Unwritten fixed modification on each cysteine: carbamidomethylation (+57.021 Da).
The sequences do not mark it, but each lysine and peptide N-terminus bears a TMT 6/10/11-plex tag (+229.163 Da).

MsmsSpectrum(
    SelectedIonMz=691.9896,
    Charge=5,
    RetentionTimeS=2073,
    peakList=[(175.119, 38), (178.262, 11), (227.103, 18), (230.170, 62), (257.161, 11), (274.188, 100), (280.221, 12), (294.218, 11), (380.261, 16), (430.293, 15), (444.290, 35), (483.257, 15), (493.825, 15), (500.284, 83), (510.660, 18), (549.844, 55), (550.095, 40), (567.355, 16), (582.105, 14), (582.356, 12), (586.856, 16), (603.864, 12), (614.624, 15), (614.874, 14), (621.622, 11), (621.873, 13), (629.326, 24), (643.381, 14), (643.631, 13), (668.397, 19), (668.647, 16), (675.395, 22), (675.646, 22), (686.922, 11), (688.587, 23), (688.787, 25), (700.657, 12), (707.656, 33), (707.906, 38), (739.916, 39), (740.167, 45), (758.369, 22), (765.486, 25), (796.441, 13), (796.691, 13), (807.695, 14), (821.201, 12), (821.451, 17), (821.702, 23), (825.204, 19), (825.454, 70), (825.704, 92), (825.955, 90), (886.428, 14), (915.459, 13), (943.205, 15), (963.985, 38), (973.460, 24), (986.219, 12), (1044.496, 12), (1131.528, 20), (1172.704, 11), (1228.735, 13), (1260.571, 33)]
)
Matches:
#1 KATQVGEKPPKDESASQEEPEVR - 99%
Theoretical neutral mass: 3454.9079 Da | Precursor error: +1.1 ppm | Explained intensity: 45% | Backbone bonds with an ion: 17 of 22 | Residues the ladder does not order: A2-T3, G6-E7, P10-D12, P20-E21
Fragment matches: 175.119 y1; 230.170 whole tag; 257.161 y2-NH3; 274.188 y2; 294.218 b1^2; 380.261 b3^2; 444.290 b4^2; 483.257 y4-NH3; 493.825 b5^2; 500.284 y4; 510.660 b8^3; 586.856 b7^2; 629.326 y5; 688.587 parent-NH3^5; 688.787 parent-NH3^5 M+1; 758.369 y6; 765.486 b8^2; 796.441 internal PPKDE; 886.428 y7; 915.459 y14^2; 943.205 b18^3; 963.985 y15^2; 973.460 y8; 986.219 b19^3; 1044.496 y9; 1131.528 y10; 1172.704 b7; 1260.571 y11

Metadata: Sample origin: Cricetulus griseus. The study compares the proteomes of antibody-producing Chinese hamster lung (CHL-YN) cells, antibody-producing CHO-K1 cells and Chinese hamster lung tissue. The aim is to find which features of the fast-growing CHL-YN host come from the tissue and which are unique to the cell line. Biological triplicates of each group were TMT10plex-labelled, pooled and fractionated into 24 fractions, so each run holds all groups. RIPA lysis, DTT/iodoacetamide, SP3 cleanup, on-bead trypsin digestion, TMT10plex labelling, pooling, basic reversed-phase fractionation into 24 fractions; nanoLC C18 90 min gradient, Orbitrap Fusion Lumos, data-dependent top-15 HCD MS2. Sample details: tmt channels: CHO-K1-IgG cells, CHL-YN-IgG cells, lung tissue (triplicates); fraction: 12. Proteins were subjected to digestion with trypsin. Instrument and fragmentation method: Orbitrap Fusion Lumos, HCD.